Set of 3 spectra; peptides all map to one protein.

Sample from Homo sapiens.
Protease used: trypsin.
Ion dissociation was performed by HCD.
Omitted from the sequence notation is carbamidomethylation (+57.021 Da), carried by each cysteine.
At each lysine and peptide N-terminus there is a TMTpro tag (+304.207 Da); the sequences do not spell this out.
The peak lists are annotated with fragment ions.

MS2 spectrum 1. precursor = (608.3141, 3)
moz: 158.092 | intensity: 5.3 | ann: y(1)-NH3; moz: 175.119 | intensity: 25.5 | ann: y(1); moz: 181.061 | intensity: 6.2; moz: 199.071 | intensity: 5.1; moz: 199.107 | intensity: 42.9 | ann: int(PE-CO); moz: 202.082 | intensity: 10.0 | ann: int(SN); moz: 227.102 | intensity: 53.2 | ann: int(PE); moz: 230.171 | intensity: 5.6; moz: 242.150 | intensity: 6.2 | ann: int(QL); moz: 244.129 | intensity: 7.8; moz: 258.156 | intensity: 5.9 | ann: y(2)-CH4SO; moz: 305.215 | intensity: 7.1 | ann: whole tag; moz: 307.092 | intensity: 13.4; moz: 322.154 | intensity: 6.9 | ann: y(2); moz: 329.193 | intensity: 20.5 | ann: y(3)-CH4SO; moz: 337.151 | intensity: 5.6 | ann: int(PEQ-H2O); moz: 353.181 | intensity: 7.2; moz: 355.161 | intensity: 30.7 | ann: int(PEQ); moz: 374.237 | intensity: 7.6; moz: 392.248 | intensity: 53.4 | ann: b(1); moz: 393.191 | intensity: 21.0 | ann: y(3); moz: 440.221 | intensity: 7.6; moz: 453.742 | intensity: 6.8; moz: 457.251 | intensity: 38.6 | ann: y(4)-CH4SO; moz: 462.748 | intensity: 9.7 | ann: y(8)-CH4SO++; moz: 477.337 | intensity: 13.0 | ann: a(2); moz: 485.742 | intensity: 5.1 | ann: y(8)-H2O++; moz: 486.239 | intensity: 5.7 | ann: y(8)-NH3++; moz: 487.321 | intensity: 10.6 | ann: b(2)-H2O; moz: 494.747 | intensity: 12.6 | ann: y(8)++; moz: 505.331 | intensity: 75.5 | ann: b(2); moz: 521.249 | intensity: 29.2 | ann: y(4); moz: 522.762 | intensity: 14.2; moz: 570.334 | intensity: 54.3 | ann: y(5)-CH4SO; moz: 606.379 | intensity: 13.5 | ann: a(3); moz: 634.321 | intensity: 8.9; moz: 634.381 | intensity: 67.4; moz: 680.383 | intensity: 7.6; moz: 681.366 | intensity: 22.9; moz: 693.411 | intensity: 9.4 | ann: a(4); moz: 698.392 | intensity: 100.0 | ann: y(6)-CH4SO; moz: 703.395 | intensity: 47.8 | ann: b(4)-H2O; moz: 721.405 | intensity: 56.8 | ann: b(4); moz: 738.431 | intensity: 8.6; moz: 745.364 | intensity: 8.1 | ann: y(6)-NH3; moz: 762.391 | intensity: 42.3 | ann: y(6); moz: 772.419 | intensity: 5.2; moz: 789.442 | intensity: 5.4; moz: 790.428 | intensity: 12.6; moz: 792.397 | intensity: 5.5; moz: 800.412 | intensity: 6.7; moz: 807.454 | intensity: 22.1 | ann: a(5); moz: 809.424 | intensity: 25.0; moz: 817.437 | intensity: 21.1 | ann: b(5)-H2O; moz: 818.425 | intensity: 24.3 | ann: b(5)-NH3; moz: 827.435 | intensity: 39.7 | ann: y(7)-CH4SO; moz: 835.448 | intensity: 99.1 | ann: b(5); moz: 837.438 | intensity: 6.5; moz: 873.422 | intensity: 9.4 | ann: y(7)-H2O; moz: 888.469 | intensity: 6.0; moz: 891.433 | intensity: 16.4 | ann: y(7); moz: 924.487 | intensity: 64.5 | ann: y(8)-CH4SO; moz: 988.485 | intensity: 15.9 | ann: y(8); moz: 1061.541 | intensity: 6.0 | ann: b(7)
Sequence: SLESNPEQLQAM(ox)R
Confidence: 99%

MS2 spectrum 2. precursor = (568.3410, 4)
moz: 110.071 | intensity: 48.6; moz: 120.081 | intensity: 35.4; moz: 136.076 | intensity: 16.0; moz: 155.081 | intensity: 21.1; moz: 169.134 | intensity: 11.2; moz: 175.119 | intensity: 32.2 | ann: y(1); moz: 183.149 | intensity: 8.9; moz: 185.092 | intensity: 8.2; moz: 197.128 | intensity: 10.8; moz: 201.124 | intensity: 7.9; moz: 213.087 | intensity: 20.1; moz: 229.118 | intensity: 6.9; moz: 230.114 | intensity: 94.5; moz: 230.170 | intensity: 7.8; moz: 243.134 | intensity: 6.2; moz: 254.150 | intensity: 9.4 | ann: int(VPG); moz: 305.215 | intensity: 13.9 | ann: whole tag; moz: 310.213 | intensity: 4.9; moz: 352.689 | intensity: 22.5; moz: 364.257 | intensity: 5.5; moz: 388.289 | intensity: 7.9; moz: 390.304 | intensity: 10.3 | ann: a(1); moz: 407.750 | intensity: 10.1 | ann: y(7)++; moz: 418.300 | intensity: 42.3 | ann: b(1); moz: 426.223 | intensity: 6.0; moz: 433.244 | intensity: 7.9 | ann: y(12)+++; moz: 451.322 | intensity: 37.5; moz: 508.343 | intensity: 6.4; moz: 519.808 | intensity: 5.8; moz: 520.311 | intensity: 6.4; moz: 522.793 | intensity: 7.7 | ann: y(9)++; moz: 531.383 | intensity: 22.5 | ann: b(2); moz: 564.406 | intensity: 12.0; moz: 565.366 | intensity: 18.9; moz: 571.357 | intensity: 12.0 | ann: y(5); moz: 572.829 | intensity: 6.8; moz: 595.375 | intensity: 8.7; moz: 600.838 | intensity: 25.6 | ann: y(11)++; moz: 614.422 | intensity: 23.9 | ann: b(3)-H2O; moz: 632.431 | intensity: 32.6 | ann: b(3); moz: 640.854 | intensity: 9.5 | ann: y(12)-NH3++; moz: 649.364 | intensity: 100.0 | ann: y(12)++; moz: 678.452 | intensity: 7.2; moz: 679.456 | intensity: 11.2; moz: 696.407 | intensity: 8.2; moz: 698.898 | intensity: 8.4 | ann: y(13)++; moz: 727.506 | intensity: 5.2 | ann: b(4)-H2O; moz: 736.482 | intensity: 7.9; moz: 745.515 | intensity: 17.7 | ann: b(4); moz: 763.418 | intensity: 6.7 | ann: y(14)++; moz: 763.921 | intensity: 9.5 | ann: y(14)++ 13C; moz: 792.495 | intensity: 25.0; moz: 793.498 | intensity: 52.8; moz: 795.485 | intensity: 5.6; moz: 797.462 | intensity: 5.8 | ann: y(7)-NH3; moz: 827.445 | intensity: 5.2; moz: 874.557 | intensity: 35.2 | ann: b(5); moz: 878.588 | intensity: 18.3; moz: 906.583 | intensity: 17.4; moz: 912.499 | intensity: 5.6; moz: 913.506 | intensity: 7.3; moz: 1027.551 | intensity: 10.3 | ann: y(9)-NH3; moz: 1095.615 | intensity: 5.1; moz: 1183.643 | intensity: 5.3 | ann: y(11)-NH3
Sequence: LLTLEVPGVTESRPSVLR
Confidence: 99%

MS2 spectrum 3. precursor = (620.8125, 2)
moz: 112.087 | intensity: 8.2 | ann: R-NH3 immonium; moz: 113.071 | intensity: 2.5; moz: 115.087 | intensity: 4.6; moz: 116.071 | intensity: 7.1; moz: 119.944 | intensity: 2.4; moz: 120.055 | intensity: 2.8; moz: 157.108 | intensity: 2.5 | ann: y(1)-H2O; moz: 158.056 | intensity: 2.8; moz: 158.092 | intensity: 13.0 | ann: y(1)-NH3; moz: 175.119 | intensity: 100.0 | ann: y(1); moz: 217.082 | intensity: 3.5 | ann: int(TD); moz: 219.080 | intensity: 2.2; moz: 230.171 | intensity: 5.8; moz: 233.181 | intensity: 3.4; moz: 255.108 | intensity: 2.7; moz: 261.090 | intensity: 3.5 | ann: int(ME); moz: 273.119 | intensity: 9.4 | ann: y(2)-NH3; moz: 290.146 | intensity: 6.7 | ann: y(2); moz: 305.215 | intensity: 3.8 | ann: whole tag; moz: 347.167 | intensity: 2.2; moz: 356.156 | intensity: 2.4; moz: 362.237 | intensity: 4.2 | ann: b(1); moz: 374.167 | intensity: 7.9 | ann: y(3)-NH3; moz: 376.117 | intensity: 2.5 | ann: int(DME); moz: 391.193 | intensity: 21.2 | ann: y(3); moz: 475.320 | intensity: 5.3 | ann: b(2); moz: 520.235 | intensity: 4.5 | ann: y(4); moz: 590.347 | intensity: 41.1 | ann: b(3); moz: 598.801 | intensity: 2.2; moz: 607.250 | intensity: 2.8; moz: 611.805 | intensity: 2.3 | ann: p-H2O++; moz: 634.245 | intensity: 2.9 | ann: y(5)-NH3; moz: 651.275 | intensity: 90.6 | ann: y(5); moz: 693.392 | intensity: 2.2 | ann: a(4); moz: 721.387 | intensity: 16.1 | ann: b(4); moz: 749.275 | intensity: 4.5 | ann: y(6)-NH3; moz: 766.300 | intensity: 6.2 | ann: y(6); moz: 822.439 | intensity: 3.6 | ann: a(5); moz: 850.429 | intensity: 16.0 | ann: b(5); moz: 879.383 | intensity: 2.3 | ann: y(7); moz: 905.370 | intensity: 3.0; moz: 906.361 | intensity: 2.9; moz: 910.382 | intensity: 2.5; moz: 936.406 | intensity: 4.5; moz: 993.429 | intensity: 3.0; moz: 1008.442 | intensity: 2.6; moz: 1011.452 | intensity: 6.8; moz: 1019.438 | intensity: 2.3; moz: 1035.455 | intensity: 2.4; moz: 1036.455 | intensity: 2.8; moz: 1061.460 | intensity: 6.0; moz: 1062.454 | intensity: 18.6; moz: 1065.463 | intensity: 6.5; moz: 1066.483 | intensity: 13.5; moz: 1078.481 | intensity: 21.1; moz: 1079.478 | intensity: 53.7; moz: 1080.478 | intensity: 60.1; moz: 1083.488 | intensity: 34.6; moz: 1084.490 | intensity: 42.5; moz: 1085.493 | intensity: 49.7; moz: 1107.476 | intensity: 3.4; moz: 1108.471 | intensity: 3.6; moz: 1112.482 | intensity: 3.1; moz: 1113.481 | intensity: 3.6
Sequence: GLDMETDR
Confidence: 99%

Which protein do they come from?
Helicase MOV-10 (MOV10, Q9HCE1).

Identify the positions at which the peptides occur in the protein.
GLDMETDR (25-32), LLTLEVPGVTESRPSVLR (376-393), SLESNPEQLQAMR (496-508).

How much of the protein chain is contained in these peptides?
Coverage: 39 of 1003 residues, 4%.